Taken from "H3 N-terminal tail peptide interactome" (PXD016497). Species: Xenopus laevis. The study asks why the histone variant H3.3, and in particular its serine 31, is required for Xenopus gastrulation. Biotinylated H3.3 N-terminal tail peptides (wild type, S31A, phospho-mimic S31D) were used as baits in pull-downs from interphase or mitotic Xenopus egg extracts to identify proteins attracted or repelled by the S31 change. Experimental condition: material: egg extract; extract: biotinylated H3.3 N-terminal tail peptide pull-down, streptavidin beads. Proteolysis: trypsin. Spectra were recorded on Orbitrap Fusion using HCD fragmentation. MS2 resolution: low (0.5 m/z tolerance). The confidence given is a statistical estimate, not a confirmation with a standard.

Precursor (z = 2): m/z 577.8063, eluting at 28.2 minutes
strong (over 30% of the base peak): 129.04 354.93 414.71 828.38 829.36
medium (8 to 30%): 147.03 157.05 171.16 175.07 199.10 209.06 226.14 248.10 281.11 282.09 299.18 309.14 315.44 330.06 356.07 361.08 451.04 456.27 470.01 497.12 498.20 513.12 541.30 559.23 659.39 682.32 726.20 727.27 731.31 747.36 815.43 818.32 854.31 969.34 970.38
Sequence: AGPTPGDVEAIK (very strong, 99%)
Modified residues: none; Elemental formula: C50H83N13O18; Intensity explained: 45%; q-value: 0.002; Precursor neutral mass: 1153.598 Da
Peak annotations: y1 147.03, y5 559.23, y7 731.31, y8 828.38, y8++ 414.71, b2 129.04, b3 226.14, y5-H2O 541.30, b4-H2O 309.14, a4 299.18, y8 isotope 829.36